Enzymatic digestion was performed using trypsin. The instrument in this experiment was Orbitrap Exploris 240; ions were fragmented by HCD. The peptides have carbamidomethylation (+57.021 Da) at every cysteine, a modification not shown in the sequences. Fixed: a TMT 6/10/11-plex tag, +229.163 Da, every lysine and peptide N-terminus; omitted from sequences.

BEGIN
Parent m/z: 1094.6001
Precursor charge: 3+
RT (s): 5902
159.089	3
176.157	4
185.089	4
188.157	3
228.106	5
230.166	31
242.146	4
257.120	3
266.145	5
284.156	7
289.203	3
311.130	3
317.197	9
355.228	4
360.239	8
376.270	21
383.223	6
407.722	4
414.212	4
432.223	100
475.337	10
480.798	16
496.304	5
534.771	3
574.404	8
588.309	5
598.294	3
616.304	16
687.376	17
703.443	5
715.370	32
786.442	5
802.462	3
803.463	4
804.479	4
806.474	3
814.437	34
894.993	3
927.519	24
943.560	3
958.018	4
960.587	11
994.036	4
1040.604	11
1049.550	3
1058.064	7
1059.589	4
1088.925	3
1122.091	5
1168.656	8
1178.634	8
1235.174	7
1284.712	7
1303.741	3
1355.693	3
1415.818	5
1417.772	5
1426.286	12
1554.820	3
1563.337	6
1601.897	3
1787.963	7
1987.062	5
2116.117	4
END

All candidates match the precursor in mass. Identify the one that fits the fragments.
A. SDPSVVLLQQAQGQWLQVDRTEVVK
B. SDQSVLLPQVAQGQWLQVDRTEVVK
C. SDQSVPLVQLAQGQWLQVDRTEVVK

The peptide is SDPSVVLLQQAQGQWLQVDRTEVVK (A). How many b and y ions does each candidate match? 17 for A, 11 for B and 11 for C.

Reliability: 0.99
What each peak is: Imm-W at 159.089 | internal PS at 185.089 | whole tag at 230.166 | internal LQ at 242.146 | internal QQ at 257.120 | internal PSV-H2O at 266.145 | internal PSV at 284.156 | a1 at 289.203 | b1 at 317.197 | internal LLQ at 355.228 | y1 at 376.270 | internal PSVV at 383.223 | b2-H2O at 414.212 | b2 at 432.223 | y2 at 475.337 | y6++ at 480.798 | internal PSVVL at 496.304 | y3 at 574.404 | a4 at 588.309 | b4-H2O at 598.294 | b4 at 616.304 | a5 at 687.376 | y4 at 703.443 | b5 at 715.370 | a6 at 786.442 | b6 at 814.437 | b7 at 927.519 | y6-NH3 at 943.560 | y14++ at 958.018 | y6 at 960.587 | b8 at 1040.604 | parent-NH3+++ at 1088.925 | b9 at 1168.656 | y10 at 1415.818 | y11 at 1601.897